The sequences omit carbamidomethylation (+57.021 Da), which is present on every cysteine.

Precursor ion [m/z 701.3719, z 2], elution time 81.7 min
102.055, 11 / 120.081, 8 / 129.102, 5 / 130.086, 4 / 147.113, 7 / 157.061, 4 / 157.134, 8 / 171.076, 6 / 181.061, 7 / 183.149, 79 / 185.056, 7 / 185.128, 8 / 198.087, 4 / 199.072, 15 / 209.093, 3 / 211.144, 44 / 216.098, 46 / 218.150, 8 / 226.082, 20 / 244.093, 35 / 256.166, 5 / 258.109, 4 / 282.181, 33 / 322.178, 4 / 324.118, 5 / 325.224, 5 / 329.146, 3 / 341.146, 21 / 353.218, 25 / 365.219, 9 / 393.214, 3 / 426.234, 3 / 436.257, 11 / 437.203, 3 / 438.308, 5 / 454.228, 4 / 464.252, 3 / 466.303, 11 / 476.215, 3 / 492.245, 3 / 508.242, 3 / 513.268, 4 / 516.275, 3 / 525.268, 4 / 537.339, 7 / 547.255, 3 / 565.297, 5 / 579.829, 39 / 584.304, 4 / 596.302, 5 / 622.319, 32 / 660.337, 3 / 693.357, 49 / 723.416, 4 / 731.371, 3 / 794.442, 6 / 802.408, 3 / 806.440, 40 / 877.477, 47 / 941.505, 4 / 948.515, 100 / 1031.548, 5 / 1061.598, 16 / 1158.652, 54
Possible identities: {"NEPIAALAGEAFAK": "99%"}
Elemental formula: C63H100N16O20; Precursor error: -0.5 ppm; Matched intensity: 88%; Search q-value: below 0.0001; Observed mass: 1400.729 Da
Assigned peaks: y_10 at 948.515, internal PI-CO at 183.149, y_12 at 1158.652, y_7 at 693.357, y_9 at 877.477, a_2 at 216.098, internal PI at 211.144, y_8 at 806.440, y_12++ at 579.829, b_2 at 244.093, internal PIA at 282.181, y_6 at 622.319, internal PIAA at 353.218, b_3 at 341.146, b_2-H2O at 226.082, y_11 at 1061.598, y_4 at 436.257, E immonium at 102.055, internal PIAAL at 466.303, y_3 at 365.219, internal IA-CO at 157.134, internal IA at 185.128, y_2 at 218.150, F immonium at 120.081, y_1 at 147.113, internal PIAALA at 537.339, y_1-H2O at 129.102, b_6 at 596.302, y_5 at 565.297, internal IAA at 256.166, b_3-NH3 at 324.118, internal AGE at 258.109, b_4 at 454.228, b_5 at 525.268, y_1-NH3 at 130.086, b_4-NH3 at 437.203, a_4 at 426.234, b_5-NH3 at 508.242, internal AGEA at 329.146

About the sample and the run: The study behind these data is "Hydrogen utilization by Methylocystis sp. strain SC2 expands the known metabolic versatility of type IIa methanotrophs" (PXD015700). Taxonomy: Methylocystis hydrogenophila. The sample: strain: SC2; material: cells. Protein digestion was performed with trypsin. Spectrometer: Q Exactive.